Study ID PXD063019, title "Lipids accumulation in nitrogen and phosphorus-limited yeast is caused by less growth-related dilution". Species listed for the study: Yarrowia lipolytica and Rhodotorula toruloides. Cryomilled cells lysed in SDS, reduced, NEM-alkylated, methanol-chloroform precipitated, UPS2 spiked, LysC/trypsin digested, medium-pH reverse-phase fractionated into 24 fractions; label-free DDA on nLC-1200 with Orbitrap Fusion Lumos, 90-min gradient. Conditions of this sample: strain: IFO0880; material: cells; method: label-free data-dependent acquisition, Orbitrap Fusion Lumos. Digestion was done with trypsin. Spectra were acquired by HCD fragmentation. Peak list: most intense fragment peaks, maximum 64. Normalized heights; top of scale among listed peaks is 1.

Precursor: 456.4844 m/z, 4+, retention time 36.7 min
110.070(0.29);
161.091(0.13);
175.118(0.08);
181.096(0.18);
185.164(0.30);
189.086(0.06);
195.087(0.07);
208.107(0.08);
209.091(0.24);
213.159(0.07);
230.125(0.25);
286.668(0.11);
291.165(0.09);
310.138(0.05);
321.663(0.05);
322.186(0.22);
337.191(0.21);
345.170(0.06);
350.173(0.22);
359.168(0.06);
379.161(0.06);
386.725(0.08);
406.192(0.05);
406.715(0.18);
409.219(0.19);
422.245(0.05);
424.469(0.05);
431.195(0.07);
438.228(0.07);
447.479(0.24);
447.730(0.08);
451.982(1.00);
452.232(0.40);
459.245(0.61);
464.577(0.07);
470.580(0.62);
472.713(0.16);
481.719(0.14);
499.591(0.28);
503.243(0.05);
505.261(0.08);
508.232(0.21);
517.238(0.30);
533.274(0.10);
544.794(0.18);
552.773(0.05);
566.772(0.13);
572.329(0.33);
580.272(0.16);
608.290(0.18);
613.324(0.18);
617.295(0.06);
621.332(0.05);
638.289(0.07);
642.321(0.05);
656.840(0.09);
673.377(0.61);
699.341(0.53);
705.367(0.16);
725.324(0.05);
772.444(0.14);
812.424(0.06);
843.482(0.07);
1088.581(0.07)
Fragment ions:
ion	m/z
y1 +R	175.118
y2 +F	322.186
y3 +H	459.245
y3^2	230.125
y4 +L	572.329
y4^2	286.668
y5 +T	673.377
y5^2	337.191
y6 +V	772.444
y6^2	386.725
y7 +A	843.482
y7^2	422.245
y10 +GST	1088.581
y10^2	544.794
y11^2 +H	613.324
y11^3	409.219
y12^2 +S	656.840
y12^3	438.228
y13^2 +P	705.367
y13^3	470.580
y14^3 +S	499.591
y15^3 +T	533.274
y16^4 +P	424.469
b2-H2O	208.107
b2-NH3	209.091
b3-NH3	310.138
b6-H2O	580.272
b7-H2O^2	359.168
b9-H2O^2	431.195
b10-H2O^2	481.719
b11-H2O^2	517.238
b12-H2O^2	566.772
b13-H2O^2	617.295
p-H2O^4	451.982
p-NH3^4	452.232
internal-TS-CO	161.091
internal-TS	189.086
internal-HG	195.087
immonium H	110.070
Peptide: QPTSPSHGSTAVTLHFR (near certain)
Bond coverage: 14 of 16
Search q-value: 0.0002
Measured neutral mass: 1821.908 Da
Order not fixed by the main ion series: G8-T10